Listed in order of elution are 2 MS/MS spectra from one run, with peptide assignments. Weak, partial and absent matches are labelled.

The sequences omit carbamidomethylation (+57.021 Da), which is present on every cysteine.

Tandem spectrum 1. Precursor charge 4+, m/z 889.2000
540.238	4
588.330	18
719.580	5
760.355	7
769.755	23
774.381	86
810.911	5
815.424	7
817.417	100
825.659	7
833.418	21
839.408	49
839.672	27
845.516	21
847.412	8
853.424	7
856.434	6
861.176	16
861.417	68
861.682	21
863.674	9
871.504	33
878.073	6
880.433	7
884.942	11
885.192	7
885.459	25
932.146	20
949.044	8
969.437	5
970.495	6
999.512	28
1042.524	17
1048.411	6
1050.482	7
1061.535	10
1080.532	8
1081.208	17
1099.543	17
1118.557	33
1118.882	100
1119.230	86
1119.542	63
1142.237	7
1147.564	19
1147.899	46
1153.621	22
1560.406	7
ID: LSGGGGESDGFFHPEGQPQRLPQPPEVGPQPARK - 0.90
Modifications: none; Elemental formula: C156H237N47O49; Intensity explained: 32%; Organism: Homo sapiens; Measured neutral mass: 3552.771 Da
Interpreted peaks:
540.238	4	b7-H2O
588.330	18	y11++
719.580	5	?
760.355	7	?
769.755	23	?
774.381	86	?
810.911	5	?
815.424	7	?
817.417	100	?
825.659	7	?
833.418	21	?
839.408	49	?
839.672	27	?
845.516	21	?
847.412	8	?
853.424	7	?
856.434	6	?
861.176	16	?
861.417	68	?
861.682	21	?
863.674	9	?
871.504	33	?
878.073	6	?
880.433	7	?
884.942	11	prec-NH3++++
885.192	7	prec-NH3++++ M+1
885.459	25	?
932.146	20	y25+++
949.044	8	?
969.437	5	?
970.495	6	y26+++
999.512	28	y27+++
1042.524	17	y28+++
1048.411	6	?
1050.482	7	?
1061.535	10	y29+++
1080.532	8	y30+++
1081.208	17	?
1099.543	17	y31+++
1118.557	33	y32+++
1118.882	100	y32+++ M+1
1119.230	86	?
1119.542	63	?
1142.237	7	?
1147.564	19	y33+++
1147.899	46	y33+++ M+1
1153.621	22	y21++
1560.406	7	?

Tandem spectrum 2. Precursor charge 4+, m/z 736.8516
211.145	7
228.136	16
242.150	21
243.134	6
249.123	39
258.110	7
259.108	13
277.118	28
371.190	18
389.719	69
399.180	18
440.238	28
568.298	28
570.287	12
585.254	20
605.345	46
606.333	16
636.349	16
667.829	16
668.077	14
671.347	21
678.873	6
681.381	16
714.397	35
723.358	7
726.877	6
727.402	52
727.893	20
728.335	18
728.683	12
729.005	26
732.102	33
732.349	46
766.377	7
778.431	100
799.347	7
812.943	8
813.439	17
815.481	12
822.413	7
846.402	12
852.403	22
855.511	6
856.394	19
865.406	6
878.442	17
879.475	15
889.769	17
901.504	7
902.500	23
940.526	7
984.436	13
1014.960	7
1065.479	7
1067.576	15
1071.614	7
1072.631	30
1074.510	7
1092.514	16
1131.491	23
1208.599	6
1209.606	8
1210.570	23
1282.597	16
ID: EFLEQLPKDDHDDFFSTTPLQHQR with an M+1 precursor - 0.80; or EFLEQ(deam)LPKDDHDDFFSTTPLQHQR - 0.10
Either deamidation, or the instrument picked a heavier isotope.
Organism: Homo sapiens; Measured neutral mass: 2943.377 Da (M+1 peak)
Interpreted peaks, taking the likeliest candidate:
211.145	7	int. LP
228.136	16	?
242.150	21	int. QL
243.134	6	int. LE
249.123	39	a2
258.110	7	int. EQ
259.108	13	b2-H2O
277.118	28	b2
371.190	18	?
389.719	69	y6++
399.180	18	?
440.238	28	y3
568.298	28	y4
570.287	12	?
585.254	20	?
605.345	46	?
606.333	16	?
636.349	16	?
667.829	16	b11-H2O++
668.077	14	?
671.347	21	?
678.873	6	?
681.381	16	y5
714.397	35	?
723.358	7	?
726.877	6	?
727.402	52	?
727.893	20	?
728.335	18	?
728.683	12	y18+++
729.005	26	?
732.102	33	prec-H2O++++
732.349	46	prec-NH3++++
766.377	7	y19+++
778.431	100	y6
799.347	7	?
812.943	8	?
813.439	17	?
815.481	12	?
822.413	7	?
846.402	12	?
852.403	22	?
855.511	6	?
856.394	19	b14-H2O++
865.406	6	b14++
878.442	17	?
879.475	15	y7
889.769	17	y22+++
901.504	7	?
902.500	23	?
940.526	7	?
984.436	13	?
1014.960	7	?
1065.479	7	?
1067.576	15	y9
1071.614	7	?
1072.631	30	?
1074.510	7	?
1092.514	16	y18++
1131.491	23	?
1208.599	6	?
1209.606	8	?
1210.570	23	?
1282.597	16	?

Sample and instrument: The sample was taken from Homo sapiens. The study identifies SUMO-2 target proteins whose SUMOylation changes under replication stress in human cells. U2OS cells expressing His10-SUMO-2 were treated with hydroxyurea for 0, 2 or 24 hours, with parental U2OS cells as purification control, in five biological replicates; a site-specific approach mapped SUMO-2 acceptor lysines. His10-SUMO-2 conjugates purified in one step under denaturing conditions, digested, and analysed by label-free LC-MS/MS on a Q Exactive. Proteolytic enzyme: trypsin. Spectra were acquired by HCD fragmentation.